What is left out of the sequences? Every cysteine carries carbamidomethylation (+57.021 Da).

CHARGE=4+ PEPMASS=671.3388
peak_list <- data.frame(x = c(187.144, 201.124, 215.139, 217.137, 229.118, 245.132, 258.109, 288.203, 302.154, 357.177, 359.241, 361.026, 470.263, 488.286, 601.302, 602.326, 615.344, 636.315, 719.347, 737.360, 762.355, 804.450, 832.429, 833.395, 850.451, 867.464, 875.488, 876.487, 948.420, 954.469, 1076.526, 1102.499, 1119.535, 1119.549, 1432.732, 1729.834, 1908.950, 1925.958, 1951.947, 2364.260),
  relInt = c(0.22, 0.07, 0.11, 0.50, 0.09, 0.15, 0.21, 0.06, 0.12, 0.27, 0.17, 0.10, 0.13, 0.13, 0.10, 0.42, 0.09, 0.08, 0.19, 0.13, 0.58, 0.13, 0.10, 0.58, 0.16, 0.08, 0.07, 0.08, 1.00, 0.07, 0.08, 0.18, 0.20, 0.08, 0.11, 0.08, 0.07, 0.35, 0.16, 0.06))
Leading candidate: unknown
Measured neutral mass: 2681.326 Da

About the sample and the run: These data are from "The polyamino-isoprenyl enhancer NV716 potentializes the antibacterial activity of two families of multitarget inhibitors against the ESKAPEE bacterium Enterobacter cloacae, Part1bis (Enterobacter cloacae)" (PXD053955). Origin (species): Enterobacter cloacae. Recorded for this sample: strain: ATCC 23355; material: cell lysate; extract: streptavidin enrichment of click-labelled proteins. The digestion used trypsin. Instrument of acquisition: Q Exactive Plus. The software merged each recognised isotope cluster into one peak at charge 1.